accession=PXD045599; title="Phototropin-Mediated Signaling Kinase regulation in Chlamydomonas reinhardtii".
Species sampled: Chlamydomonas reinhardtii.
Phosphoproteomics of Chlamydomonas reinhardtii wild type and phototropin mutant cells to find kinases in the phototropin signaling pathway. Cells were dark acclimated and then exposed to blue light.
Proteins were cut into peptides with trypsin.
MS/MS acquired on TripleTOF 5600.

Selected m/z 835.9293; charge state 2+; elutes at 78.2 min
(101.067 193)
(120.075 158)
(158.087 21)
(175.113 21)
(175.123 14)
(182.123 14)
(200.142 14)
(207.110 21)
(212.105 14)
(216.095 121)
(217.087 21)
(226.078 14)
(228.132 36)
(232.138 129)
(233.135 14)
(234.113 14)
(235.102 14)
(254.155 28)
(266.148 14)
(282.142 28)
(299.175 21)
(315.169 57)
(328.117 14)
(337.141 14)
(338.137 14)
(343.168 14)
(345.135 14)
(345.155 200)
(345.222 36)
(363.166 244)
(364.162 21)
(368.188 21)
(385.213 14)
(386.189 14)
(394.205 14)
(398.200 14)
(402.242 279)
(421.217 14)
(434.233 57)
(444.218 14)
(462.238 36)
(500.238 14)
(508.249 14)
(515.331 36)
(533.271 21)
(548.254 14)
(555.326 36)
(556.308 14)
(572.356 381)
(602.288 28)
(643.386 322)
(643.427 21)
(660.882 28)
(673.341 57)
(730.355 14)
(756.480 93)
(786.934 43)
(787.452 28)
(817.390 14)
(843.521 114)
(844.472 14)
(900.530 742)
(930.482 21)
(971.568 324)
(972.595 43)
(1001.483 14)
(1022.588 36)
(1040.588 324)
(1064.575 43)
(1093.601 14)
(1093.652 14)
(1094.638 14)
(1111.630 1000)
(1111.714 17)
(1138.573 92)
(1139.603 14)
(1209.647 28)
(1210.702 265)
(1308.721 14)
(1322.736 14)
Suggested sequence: FSQVAS(ph)AGSLAGLGLGR
Confidence: 0.99
Modifications: phosphorylation on S6
Theoretical neutral mass: 1669.8189 Da
Precursor error: +15.1 ppm
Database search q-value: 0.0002
Source protein: Pyruvate kinase (CHLRE_06g280950v5, A0A2K3DPM5)
Protein positions: 489-505
Neutral mass: 1669.844 Da
Explained peaks:
| m/z | ion |
|---|---|
| 207.11 | a2 |
| 232.14 | y2 |
| 315.17 | internal-SQV |
| 345.16 | b3-H2O |
| 345.22 | y3 |
| 363.17 | b3 |
| 385.21 | y4-NH3 |
| 402.24 | y4 |
| 444.22 | b4-H2O |
| 462.24 | b4 |
| 515.33 | y5 |
| 533.27 | b5 |
| 555.33 | y6-NH3 |
| 556.31 | y13-H3PO4++ |
| 572.36 | y6 |
| 602.29 | b6-H3PO4 |
| 643.39 | y7 |
| 673.34 | b7-H3PO4 |
| 730.36 | b8-H3PO4 |
| 756.48 | y8 |
| 786.93 | parent-H3PO4++ |
| 817.39 | b9-H3PO4 |
| 843.52 | y9 |
| 900.53 | y10 |
| 930.48 | b10-H3PO4 |
| 971.57 | y11 |
| 1040.59 | y12-H3PO4 |
| 1111.63 | y13-H3PO4 |
| 1138.57 | y12 |
| 1210.70 | y14-H3PO4 |